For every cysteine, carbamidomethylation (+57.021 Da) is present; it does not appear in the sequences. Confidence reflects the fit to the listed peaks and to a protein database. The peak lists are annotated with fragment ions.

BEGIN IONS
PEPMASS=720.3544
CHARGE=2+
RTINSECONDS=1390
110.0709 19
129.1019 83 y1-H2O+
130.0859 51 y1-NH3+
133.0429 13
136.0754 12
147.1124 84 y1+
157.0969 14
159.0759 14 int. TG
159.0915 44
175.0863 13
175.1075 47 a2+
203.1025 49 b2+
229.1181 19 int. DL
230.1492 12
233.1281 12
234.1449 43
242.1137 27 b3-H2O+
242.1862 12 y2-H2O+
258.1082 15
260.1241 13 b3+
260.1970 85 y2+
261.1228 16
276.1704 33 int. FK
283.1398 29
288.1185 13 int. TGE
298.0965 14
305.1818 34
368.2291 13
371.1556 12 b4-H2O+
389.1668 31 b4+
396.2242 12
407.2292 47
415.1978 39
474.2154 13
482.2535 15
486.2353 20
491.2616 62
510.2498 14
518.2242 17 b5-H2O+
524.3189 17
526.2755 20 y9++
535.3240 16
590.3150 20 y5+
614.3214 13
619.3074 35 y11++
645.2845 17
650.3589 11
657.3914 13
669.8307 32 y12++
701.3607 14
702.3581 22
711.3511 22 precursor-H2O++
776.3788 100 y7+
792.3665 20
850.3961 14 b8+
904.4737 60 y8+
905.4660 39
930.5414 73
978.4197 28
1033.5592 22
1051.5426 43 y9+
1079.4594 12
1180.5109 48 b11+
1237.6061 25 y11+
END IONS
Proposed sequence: TTGEFKGETNDLK (confidence 99%)
Modified residues: none; Precursor mass error: +0.2 ppm; Bonds covered: 9 of 12; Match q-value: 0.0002; Precursor neutral mass: 1438.694 Da; Peptide ends: one end was not made by the enzyme; Order taken from the database: G7-E8, T9-D11

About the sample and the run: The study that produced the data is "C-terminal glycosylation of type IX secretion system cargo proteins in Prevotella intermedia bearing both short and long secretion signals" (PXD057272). The sample material stems from Prevotella intermedia ATCC 25611 = DSM 20706. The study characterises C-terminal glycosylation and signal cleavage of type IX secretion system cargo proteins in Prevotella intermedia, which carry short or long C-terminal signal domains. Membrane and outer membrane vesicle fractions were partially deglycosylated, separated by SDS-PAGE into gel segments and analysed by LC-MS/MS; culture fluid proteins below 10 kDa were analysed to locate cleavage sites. Sample details: strain: ATCC 25611; medium: brain-heart infusion and tryptic soy broth with hemin, vitamin K and cysteine; time: 24 h growth. The digesting enzyme was trypsin. Measured on Orbitrap Fusion Lumos.